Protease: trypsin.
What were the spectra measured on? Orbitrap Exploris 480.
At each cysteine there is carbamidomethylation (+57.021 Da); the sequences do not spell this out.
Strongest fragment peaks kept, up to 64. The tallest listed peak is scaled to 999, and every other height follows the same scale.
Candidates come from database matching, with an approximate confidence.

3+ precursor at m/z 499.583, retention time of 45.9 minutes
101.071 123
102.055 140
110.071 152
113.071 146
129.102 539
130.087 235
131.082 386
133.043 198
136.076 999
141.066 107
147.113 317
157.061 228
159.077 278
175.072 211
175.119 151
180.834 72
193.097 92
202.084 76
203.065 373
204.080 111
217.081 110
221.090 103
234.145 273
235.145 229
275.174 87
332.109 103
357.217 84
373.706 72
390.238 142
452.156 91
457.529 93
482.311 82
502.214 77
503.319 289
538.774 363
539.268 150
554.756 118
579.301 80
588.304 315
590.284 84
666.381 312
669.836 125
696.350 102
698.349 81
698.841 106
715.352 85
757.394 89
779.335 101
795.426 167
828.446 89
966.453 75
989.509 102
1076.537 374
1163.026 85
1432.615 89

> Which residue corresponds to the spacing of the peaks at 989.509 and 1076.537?
For a gap of 87.028, the match is serine (S), with residue mass 87.032.

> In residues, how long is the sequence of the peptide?
Residue count: 13.

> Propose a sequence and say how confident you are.
* TGYVSNEERINSK (prob. 99%)

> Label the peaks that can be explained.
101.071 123 none
102.055 140 imm(E)
110.071 152 none
113.071 146 none
129.102 539 y1-H2O+
130.087 235 y1-NH3+
131.082 386 a2+
133.043 198 none
136.076 999 imm(Y)
141.066 107 b2-H2O+
147.113 317 y1+
157.061 228 none
159.077 278 b2+
175.072 211 none
175.119 151 none
180.834 72 none
193.097 92 GY-CO internal
202.084 76 SN internal
203.065 373 none
204.080 111 none
217.081 110 none
221.090 103 GY internal
234.145 273 y2+
235.145 229 none
275.174 87 none
332.109 103 none
357.217 84 none
373.706 72 y6++
390.238 142 none
452.156 91 none
457.529 93 none
482.311 82 none
502.214 77 none
503.319 289 none
538.774 363 y9++
539.268 150 none
554.756 118 none
579.301 80 y10-H2O++
588.304 315 y10++
590.284 84 none
666.381 312 none
669.836 125 y11++
696.350 102 none
698.349 81 y12++
698.841 106 none
715.352 85 none
757.394 89 none
779.335 101 none
795.426 167 none
828.446 89 none
966.453 75 none
989.509 102 y8+
1076.537 374 y9+
1163.026 85 none
1432.615 89 none

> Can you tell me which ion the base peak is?
The peak at m/z 136.076 belongs to imm(Y), i.e. the immonium ion of tyrosine.